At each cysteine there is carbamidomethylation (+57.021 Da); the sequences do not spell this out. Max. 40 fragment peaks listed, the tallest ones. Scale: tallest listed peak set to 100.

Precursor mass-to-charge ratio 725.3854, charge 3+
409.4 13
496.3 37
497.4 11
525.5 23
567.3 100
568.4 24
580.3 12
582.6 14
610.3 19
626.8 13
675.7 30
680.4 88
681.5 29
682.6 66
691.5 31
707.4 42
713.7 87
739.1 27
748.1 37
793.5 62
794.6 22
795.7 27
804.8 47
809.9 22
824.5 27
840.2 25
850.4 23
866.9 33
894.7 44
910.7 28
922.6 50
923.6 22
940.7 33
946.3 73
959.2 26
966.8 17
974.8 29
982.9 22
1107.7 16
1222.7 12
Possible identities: {"(+26.02)-EKANELLKDNAELIASFSR": "tentative, 50%", "something else": "tentative, 50%"}
Annotated peaks: 409.4 -> y3 | 496.3 -> y4 | 525.5 -> b9-H2O++ | 567.3 -> y5 | 568.4 -> y5 isotope | 580.3 -> b5-H2O | 582.6 -> b10-H2O++ | 626.8 -> b11++ | 675.7 -> y12++ | 680.4 -> y6 | 681.5 -> y6 isotope | 682.6 -> b12-H2O++ | 691.5 -> b12++ | 739.1 -> b13-H2O++ | 748.1 -> b13++ | 793.5 -> y7 | 794.6 -> y7 isotope | 804.8 -> b14++ | 824.5 -> b7 | 840.2 -> b15++ | 910.7 -> y16++ | 922.6 -> y8 | 923.6 -> y8 isotope | 946.3 -> y17++ | 1107.7 -> y10 | 1222.7 -> y11

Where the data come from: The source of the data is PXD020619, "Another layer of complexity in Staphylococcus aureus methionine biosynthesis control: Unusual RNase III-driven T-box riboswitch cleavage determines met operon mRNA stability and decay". Organism: Staphylococcus aureus subsp. aureus str. Newman. Proteins were digested with trypsin. The fragment scans are low resolution (about ±0.5 m/z).